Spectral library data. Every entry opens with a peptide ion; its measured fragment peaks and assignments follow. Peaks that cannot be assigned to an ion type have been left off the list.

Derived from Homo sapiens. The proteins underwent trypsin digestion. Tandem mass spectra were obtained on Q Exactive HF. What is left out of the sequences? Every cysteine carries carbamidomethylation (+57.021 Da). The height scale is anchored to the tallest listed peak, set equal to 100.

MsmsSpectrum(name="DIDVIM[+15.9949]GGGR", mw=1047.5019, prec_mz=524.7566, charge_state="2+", ions=[(175.118,10,"y1"),(187.107,12,"internal DV-28"),(201.123,100,"a2"),(215.100,4,"internal DV"),(229.117,24,"b2"),(303.653,5,"y6^2+"),(344.144,35,"b3"),(346.182,15,"y4"),(429.219,14,"y5-64"),(443.213,5,"b4"),(493.217,17,"y5"),(542.304,27,"y6-64"),(606.301,24,"y6"),(641.370,9,"y7-64"),(705.372,8,"y7"),(756.398,36,"y8-64"),(820.396,25,"y8")])
Confidence: firm

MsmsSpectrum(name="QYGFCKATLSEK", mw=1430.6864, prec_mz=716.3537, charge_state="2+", ions=[(102.055,14,"E immonium"),(120.080,43,"F immonium"),(129.102,76,"y1-18"),(130.086,29,"y1-17"),(136.075,20,"Y immonium"),(147.112,53,"y1"),(258.143,21,"y2-18"),(264.133,43,"a2"),(276.155,16,"y2"),(363.186,31,"y3"),(570.788,15,"y10^2+"),(577.321,27,"y5"),(648.357,24,"y6"),(707.343,61,"precursor-18^2+"),(707.838,100,"precursor-17^2+"),(936.484,17,"y8"),(1140.568,31,"y10")])
Confidence: firm